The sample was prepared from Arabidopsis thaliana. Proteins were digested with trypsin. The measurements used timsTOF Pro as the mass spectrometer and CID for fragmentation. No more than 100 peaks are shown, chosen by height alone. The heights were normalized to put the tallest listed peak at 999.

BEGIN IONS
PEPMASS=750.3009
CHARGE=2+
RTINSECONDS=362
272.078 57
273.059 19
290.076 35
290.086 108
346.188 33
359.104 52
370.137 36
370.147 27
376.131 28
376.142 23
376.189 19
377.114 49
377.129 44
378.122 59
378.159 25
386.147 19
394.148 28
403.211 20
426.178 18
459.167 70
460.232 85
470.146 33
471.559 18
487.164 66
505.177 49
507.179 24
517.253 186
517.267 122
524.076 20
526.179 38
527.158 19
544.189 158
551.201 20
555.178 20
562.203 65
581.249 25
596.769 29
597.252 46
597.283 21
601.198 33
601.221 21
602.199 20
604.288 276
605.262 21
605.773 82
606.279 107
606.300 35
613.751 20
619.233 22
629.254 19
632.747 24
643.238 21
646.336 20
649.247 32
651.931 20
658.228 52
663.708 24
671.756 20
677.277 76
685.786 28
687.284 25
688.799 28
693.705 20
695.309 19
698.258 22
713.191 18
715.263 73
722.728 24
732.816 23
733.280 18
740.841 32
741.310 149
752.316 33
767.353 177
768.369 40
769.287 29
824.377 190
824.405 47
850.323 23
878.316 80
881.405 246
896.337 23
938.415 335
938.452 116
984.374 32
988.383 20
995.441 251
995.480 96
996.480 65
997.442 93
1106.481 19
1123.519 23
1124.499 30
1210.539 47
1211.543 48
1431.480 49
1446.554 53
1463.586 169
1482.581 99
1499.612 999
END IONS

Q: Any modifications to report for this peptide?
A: Yes: carbamidomethylation on C2.

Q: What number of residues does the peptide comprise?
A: It contains 17 residues.

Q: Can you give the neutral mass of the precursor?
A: (m/z − 1.00728) × 2 = 1498.587 Da.

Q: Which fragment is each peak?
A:
ion	m/z
parent+	1499.612
y12+	938.415
y8+	604.288
y13+	995.441
y11+	881.405
y10+	824.377
y7+	517.253
y9+	767.353
b5-H2O+	544.189
parent-H2O++	741.310
b2+	290.086
y15++ M+1	606.279
y6+	460.232
y15++	605.773
b9-H2O+	878.316
y16-NH3++	677.277
b8-H2O+	715.263
b4-H2O+	487.164
b5+	562.203
b2-H2O+	272.078
b3-H2O+	359.104
b7-H2O+	658.228
b4+	505.177
b3+	377.114
y15+ M+1	1211.543
y15+	1210.539
y15-NH3++	597.252
y4+	346.188
y15-H2O++	596.769
internal-C(+57.02)SQ	376.131
y16++	685.786
b9+	896.337
y14+	1123.519
b6-H2O+	601.221
y5+	403.211
y14-NH3+	1106.481

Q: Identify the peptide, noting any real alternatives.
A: EC(+57.02)SQGGGGYSGGGGGGR
How sure: 99%